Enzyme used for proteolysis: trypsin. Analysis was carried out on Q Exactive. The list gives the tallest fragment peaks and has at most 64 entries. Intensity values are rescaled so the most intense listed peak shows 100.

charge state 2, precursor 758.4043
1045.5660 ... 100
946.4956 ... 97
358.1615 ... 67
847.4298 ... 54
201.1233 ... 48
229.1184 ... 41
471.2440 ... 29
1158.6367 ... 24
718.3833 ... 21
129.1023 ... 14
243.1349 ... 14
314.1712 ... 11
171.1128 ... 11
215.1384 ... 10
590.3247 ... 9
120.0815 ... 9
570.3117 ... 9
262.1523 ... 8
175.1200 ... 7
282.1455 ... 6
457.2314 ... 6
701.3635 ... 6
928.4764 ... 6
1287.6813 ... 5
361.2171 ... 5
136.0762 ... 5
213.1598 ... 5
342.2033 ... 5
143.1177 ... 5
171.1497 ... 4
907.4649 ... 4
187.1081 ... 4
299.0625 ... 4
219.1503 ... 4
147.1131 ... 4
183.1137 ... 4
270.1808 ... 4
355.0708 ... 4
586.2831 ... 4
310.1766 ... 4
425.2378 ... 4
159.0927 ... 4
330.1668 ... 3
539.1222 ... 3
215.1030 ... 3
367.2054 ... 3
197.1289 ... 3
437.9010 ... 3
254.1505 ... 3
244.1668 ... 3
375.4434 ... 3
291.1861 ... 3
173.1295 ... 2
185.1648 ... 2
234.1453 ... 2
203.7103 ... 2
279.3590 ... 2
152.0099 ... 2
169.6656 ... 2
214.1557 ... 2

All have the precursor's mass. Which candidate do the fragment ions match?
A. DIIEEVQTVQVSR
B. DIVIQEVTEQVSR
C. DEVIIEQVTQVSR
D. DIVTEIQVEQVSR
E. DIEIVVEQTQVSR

The answer is DIEIVVEQTQVSR, option E.

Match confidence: very high, 99%
Fragment ions: y(1) (175.12) | internal-IV-28 (185.16) | internal-VS (187.11) | a(2) (201.12) | internal-IV (213.16) | internal-IE-28 (215.14) | b(2) (229.12) | internal-IE (243.13) | y(2) (262.15) | a(3) (330.17) | internal-EIV (342.20) | b(3) (358.16) | y(3) (361.22) | b(4) (471.24) | b(5) (570.31) | y(5) (590.32) | y(6)-17 (701.36) | y(6) (718.38) | y(7) (847.43) | y(8)-18 (928.48) | y(8) (946.50) | y(9) (1045.57) | y(10) (1158.64) | y(11) (1287.68)